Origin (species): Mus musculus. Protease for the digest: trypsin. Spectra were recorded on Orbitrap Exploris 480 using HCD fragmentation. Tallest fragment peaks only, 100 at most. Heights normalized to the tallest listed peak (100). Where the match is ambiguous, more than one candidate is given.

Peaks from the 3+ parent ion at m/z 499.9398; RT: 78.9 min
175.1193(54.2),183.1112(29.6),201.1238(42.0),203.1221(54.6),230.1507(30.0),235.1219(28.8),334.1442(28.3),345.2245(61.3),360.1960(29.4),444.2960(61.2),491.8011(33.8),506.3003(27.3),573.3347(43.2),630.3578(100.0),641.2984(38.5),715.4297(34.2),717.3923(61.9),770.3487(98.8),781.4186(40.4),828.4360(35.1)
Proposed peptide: KLTYQFSGEVLGR
Conf.: 99%
Next best: none in contention
Modifications: none
Formula: C68H108N18O20
Calculated monoisotopic mass: 1496.7987 Da
Precursor neutral mass: 1496.798 Da
Residues the ladder does not order: K1-Y4, Q5-F6, L11-G12
Matched peaks: 630.36: y_6, 717.39: y_7, 345.22: y_3, 444.30: y_4, 175.12: y_1, 573.33: y_5, 781.42: b_6, 506.30: b_4